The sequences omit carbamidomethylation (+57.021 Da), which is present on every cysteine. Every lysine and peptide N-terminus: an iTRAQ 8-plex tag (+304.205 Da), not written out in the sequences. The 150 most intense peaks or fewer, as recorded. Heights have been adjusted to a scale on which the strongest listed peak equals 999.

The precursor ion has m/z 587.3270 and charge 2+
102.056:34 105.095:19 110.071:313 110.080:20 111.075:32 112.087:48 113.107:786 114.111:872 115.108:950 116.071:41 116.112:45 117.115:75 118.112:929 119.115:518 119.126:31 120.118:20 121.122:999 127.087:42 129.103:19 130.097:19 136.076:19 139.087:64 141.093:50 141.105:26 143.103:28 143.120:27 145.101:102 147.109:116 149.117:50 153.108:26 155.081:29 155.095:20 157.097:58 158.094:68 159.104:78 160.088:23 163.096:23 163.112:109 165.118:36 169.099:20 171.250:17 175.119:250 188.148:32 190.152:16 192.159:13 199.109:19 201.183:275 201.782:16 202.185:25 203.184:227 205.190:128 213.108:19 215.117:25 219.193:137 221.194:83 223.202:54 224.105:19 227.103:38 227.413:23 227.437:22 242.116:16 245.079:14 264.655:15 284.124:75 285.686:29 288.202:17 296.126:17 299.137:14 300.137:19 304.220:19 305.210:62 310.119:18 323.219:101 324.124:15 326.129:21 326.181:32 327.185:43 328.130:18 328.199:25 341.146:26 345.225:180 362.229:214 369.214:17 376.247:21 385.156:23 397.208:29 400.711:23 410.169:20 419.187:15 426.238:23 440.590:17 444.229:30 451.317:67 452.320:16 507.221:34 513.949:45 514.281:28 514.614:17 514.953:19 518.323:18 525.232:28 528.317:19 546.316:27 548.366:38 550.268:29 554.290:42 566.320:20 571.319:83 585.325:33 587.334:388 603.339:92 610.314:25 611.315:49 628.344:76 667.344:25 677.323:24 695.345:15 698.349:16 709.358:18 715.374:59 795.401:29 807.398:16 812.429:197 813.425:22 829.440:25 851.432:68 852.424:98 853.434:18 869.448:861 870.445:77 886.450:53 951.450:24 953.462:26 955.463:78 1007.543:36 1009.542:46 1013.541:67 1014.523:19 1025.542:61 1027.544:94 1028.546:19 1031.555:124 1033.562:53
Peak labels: 175.12 y1, 288.20 y2, 345.23 y3, 571.32 y5, 628.34 y6, 715.37 y7, 812.43 y8, 362.23 b1, 546.32 b3, 603.34 b4, 829.44 b6, 886.45 b7, 158.09 y1-NH3, 328.20 y3-NH3, 554.29 y5-NH3, 611.32 y6-NH3, 698.35 y7-NH3, 795.40 y8-NH3, 528.32 b3-H2O, 585.33 b4-H2O, 869.45 b7-NH3, 518.32 a3, 587.33 precursor^2+, 224.11 int PSG-H2O, 242.12 int PSG, 284.12 int GPQ(deam), 341.15 int GPQ(deam)G, 397.21 int PQ(deam)GI, 525.23 int PSGPQ(deam)G, 112.09 imm. R-NH3, 305.21 intact tag, 113.11 reporter ion, 114.11 reporter ion, 115.11 reporter ion, 116.11 reporter ion, 117.12 reporter ion, 118.11 reporter ion, 119.12 reporter ion, 120.12 reporter ion, 121.12 reporter ion, 813.43 y8 isotope, 870.45 b7-NH3 isotope
Proposed peptide: GPSGPQ(deam)GIR
Estimated confidence: secure
Runners-up: none
Formula: C43[13C]7H84N15[15N]O16 | Calculated mass: 1172.6456 Da | Explained intensity: 65% | Bonds covered: 7 of 8 | Measured neutral mass: 1172.639 Da | Residues whose order the peaks leave open: P5-Q6

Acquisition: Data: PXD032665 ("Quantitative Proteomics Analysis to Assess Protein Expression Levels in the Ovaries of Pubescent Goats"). Sample: Capra hircus. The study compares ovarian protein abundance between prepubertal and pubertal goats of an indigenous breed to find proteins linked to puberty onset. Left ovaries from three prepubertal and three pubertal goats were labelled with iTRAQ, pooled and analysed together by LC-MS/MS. The sample: strain: Anhui white goat; material: ovary; itraq mix: prepubertal and pubertal ovaries. The digestion used trypsin. Tandem mass spectra were obtained on Q Exactive HF.